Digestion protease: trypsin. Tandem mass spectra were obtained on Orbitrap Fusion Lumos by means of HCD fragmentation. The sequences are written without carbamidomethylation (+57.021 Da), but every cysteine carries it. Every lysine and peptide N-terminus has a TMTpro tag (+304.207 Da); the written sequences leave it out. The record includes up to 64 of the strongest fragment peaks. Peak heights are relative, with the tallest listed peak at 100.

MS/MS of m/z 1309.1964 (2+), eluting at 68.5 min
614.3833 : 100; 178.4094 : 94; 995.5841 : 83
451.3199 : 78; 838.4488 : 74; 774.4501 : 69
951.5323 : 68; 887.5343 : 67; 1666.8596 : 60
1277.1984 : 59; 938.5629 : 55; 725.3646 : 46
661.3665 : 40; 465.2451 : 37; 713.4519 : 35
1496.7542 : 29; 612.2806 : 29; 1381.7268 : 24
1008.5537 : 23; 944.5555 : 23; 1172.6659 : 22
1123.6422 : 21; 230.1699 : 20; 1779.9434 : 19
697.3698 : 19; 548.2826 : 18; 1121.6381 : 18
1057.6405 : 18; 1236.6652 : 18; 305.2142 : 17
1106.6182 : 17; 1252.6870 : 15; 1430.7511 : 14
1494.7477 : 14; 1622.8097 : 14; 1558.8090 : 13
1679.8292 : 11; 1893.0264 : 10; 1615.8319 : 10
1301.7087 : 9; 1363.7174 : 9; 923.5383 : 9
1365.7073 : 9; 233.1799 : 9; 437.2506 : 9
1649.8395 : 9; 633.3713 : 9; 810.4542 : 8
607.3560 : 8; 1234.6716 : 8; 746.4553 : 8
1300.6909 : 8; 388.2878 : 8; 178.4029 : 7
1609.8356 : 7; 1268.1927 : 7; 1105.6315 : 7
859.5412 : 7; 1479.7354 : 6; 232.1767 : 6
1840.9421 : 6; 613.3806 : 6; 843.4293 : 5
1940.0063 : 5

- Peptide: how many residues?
  Length: 17 residues.

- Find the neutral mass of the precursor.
  Taking the proton mass 1.00728 off the m/z and then multiplying by 2 gives 2616.378 Da.

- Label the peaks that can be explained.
  614.38 -> y2; 995.58 -> y6; 451.32 -> y1; 838.45 -> b4; 774.45 -> b4-CH4SO; 951.53 -> b5; 887.53 -> b5-CH4SO; 1666.86 -> y12; 1277.20 -> precursor-CH4SO++; 938.56 -> y5; 725.36 -> b3; 661.37 -> b3-CH4SO; 465.25 -> b1; 713.45 -> y3; 1496.75 -> y10; 612.28 -> b2; 1381.73 -> y9; 1008.55 -> b6; 944.56 -> b6-CH4SO; 1172.67 -> b8-CH4SO; 1123.64 -> y7; 1779.94 -> y13; 697.37 -> a3; 548.28 -> b2-CH4SO; 1121.64 -> b7; 1057.64 -> b7-CH4SO; 1236.67 -> b8; 305.21 -> cleaved tag; 1106.62 -> y7-NH3; 1252.69 -> y8; 1430.75 -> b10-CH4SO; 1494.75 -> b10; 1622.81 -> b11; 1558.81 -> b11-CH4SO; 1679.83 -> b12; 1893.03 -> y14; 1615.83 -> b12-CH4SO; 1301.71 -> b9-CH4SO; 1363.72 -> y9-H2O; 923.54 -> a5; 1365.71 -> b9; 437.25 -> a1; 1649.84 -> y12-NH3; 810.45 -> a4; 1234.67 -> y8-H2O; 1300.69 -> precursor-NH3++; 1609.84 -> y11; 1479.74 -> y10-NH3; 1840.94 -> b14-CH4SO; 1940.01 -> b15-CH4SO

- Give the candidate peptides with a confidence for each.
  CM[Oxidation]ILIGIDEEQGPQVYK (99%)

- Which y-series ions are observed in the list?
  y1, y2, y3, y5, y6, y7, y8, y9, y10, y11, y12, y13 and y14.

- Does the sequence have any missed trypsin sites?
  Zero.